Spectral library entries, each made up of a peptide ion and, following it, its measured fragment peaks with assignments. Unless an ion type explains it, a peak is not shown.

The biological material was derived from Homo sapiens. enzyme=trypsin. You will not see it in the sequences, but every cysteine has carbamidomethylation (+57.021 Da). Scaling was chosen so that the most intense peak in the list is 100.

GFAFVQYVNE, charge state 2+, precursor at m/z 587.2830
• 84.05,31 (imm. E-H2O)
• 87.06,12 (imm. N)
• 101.07,17 (imm. Q)
• 102.06,37 (imm. E)
• 120.08,100 (imm. F)
• 130.05,13 (y1-H2O)
• 136.08,62 (imm. Y)
• 148.06,41 (y1)
• 177.10,69 (a2)
• 205.10,68 (b2)
• 214.12,12 (int VN)
• 219.11,11 (int FA)
• 228.13,29 (int VQ)
• 235.14,24 (int YV-CO)
• 245.08,50 (y2-NH3)
• 262.10,66 (y2)
• 263.14,16 (int YV)
• 276.13,65 (b3)
• 292.13,13 (int QY)
• 375.20,17 (int FVQ)
• 391.20,25 (int VQY)
• 423.20,13 (b4)
Estimated confidence: 99%

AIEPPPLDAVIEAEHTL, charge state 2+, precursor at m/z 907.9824
• 157.13,93 (a2)
• 183.15,15 (int PL-CO)
• 185.13,78 (b2)
• 195.11,21 (int PP)
• 199.11,21 (int EP-CO)
• 209.09,18 (int EP-H2O)
• 211.14,23 (int PL)
• 227.10,44 (int EP)
• 314.17,16 (b3)
• 326.17,21 (int PLD)
• 370.21,18 (y3)
• 423.22,20 (int PPLD)
• 520.28,26 (int PPPLD)
• 693.87,25 (y13-H2O(2+))
• 699.34,22 (y6)
• 702.87,49 (y13(2+))
• 742.39,30 (y14-H2O(2+))
• 751.40,100 (y14(2+))
• 812.41,20 (y7)
• 911.50,18 (y8)
• 982.54,16 (y9)
• 1307.67,48 (y12)
• 1386.74,15 (y13-H2O)
• 1404.73,34 (y13)
• 1501.78,56 (y14)
Estimated confidence: 99%